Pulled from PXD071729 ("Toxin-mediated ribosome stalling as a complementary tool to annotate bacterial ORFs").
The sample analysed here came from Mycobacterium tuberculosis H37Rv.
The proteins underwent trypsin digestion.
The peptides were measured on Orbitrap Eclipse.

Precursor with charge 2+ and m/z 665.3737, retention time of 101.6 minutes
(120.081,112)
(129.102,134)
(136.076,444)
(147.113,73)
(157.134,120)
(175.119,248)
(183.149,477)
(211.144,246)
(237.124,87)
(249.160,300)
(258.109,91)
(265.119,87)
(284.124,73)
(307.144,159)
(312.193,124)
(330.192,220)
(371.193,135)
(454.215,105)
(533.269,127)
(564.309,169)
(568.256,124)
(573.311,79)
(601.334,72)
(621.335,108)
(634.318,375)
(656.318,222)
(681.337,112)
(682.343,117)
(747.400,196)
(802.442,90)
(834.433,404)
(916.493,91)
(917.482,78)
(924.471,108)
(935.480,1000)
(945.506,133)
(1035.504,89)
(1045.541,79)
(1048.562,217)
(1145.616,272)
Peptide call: ALPLTSLTSAAER
Certainty: 99%
PTMs: none
Elemental formula: C57H100N16O20
Monoisotopic mass: 1328.7300 Da
Error: +2.2 ppm
Backbone bonds with an ion: 8 of 12
From protein: PPE family protein PPE18 (PPE18, L7N675)
Protein positions: 337-349
Taxon: Mycobacterium tuberculosis
Observed mass: 1328.733 Da
Fragment annotation:
- 175.119: y1
- 533.269: y5
- 634.318: y6
- 747.400: y7
- 834.433: y8
- 935.480: y9
- 1048.562: y10
- 1145.616: y11
- 573.311: y11^2
- 564.309: y11-H2O^2
- 621.335: y12-NH3^2
- 157.134: a2
- 183.149: LP-CO internal
- 211.144: LP internal
- 312.193: PLT internal